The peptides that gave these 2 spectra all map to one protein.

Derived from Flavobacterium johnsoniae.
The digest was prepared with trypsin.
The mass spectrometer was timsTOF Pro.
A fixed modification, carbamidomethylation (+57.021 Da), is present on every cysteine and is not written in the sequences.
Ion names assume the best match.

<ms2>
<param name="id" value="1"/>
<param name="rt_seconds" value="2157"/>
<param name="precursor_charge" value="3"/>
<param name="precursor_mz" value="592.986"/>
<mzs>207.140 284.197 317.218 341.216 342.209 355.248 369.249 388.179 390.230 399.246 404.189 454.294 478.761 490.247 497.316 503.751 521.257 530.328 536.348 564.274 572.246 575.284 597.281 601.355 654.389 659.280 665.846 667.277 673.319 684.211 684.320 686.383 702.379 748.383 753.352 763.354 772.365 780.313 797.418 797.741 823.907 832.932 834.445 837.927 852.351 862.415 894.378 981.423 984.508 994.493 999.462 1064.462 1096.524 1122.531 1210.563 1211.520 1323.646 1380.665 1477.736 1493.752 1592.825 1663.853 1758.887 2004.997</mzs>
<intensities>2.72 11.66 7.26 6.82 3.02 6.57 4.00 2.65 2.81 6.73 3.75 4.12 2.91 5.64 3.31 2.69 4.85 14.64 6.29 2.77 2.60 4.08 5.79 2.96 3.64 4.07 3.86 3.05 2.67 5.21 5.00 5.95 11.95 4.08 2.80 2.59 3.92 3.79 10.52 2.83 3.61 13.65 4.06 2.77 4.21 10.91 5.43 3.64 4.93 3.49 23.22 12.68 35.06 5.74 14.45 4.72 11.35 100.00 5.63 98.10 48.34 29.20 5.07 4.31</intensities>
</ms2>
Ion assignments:
* 284.197 = b3
* 317.218 = y3
* 341.216 = internal AVLG
* 530.328 = y6
* 597.281 = y12-NH3^2
* 702.379 = y8
* 823.907 = y17-NH3^2
* 862.415 = y9
* 999.462 = y10
* 1096.524 = y11
* 1210.563 = y12
* 1323.646 = y13
* 1380.665 = y14
* 1493.752 = y15
* 1592.825 = y16
* 1663.853 = y17
Best match: IAVLGLNPHCGDGGVIGK
Estimated confidence: 0.99
Alternative assignments: nothing close

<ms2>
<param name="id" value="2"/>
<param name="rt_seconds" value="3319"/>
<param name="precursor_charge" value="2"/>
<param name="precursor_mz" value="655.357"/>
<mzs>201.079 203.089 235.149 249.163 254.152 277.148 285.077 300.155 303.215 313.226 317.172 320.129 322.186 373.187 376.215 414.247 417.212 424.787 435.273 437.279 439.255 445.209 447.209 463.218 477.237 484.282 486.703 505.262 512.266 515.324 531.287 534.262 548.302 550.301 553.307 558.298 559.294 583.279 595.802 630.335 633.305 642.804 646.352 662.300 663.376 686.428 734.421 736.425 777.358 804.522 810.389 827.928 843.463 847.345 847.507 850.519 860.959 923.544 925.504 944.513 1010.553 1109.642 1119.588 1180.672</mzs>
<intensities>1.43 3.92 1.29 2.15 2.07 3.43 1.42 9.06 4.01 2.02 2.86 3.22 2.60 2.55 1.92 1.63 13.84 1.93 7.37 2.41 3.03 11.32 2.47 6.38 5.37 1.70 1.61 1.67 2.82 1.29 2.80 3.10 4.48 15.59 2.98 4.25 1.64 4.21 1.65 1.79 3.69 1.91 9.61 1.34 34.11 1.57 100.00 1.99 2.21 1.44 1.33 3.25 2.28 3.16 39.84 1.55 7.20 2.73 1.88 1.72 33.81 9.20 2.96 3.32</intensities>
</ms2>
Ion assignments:
* 300.155 = b3
* 322.186 = y2
* 435.273 = y3
* 445.209 = b4-H2O
* 463.218 = b4
* 550.301 = y4
* 558.298 = b5-H2O
* 646.352 = precursor-H2O^2
* 663.376 = y5
* 734.421 = y6
* 847.507 = y7
* 1010.553 = y8
* 1109.642 = y9
* 1180.672 = y10
Best match: EAVYLALDIFR
Estimated confidence: 0.99
Alternative assignments: nothing close

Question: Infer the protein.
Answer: 4-hydroxythreonine-4-phosphate dehydrogenase (SAMN05444388_111148, A0A1M5TIW6).

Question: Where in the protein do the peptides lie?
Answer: IAVLGLNPHCGDGGVIGK (206-223), EAVYLALDIFR (319-329).

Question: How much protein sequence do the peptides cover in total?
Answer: 29 out of 349 residues (8%).